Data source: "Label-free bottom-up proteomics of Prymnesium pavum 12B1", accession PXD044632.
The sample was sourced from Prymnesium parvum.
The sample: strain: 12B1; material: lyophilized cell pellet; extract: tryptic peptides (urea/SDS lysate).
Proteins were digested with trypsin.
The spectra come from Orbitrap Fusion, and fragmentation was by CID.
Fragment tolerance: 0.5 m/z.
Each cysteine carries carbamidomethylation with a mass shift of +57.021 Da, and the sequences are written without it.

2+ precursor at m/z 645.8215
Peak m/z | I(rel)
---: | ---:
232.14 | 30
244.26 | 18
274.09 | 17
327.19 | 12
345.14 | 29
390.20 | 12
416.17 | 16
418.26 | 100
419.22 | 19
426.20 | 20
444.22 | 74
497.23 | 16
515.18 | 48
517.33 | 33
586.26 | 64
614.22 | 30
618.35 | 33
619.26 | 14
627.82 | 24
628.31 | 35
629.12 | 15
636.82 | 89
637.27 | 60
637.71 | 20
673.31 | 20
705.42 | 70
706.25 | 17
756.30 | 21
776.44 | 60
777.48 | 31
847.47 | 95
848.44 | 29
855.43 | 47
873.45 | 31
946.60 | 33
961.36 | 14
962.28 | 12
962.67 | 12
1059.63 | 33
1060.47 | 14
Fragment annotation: y2 at 232.14, y3 at 418.26, y4 at 517.33, y5 at 618.35, y6 at 705.42, y7 at 776.44, y8 at 847.47, y9 at 946.60, b3 at 274.09, b4 at 345.14, b5 at 444.22, b6 at 515.18, b7 at 586.26, b8 at 673.31, b10 at 873.45, b11 at 1059.63, b4-H2O at 327.19, b5-H2O at 426.20, b6-H2O at 497.23, b9-H2O at 756.30, b10-H2O at 855.43, a5 at 416.17, precursor-H2O++ at 636.82, y3 M+1 at 419.22, y5 M+1 at 619.26, y6 M+1 at 706.25, y7 M+1 at 777.48, y8 M+1 at 848.44, b11 M+1 at 1060.47
Best hit: SDAAVAASTVWGR [99%]
Mods: none; Calculated mass: 1289.6364 Da; Bond coverage: 9 of 12; Organism: Prymnesium parvum; Neutral mass: 1289.628 Da; Order not fixed by the main ion series: S1-A3, G12-R13